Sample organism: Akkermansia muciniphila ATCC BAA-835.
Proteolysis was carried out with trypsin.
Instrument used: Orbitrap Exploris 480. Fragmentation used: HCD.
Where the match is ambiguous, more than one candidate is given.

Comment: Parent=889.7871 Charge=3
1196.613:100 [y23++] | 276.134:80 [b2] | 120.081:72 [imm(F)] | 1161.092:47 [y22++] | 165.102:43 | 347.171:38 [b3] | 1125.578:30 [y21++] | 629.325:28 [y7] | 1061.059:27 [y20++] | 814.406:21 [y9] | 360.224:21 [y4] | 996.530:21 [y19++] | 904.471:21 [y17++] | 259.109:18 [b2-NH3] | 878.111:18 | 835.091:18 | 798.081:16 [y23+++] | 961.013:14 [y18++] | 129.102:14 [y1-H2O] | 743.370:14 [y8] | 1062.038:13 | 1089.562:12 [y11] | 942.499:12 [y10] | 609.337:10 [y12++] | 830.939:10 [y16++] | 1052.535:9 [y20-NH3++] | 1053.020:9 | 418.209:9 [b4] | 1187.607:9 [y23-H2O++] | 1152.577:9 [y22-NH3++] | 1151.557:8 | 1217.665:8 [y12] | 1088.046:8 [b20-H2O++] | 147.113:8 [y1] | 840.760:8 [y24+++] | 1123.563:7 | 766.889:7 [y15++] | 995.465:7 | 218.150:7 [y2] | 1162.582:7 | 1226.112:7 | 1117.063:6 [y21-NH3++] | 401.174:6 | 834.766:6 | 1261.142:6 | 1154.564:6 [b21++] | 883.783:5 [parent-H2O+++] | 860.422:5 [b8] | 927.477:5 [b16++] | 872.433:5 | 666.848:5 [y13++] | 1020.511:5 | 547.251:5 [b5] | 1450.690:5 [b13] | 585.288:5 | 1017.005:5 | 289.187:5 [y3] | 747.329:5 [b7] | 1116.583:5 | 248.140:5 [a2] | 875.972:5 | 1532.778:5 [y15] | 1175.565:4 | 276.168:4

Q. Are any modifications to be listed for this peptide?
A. None.

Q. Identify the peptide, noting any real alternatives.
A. FQAAEEALFKAEDKFKANPGDAAAK
Confidence: 99%
Not ruled out: none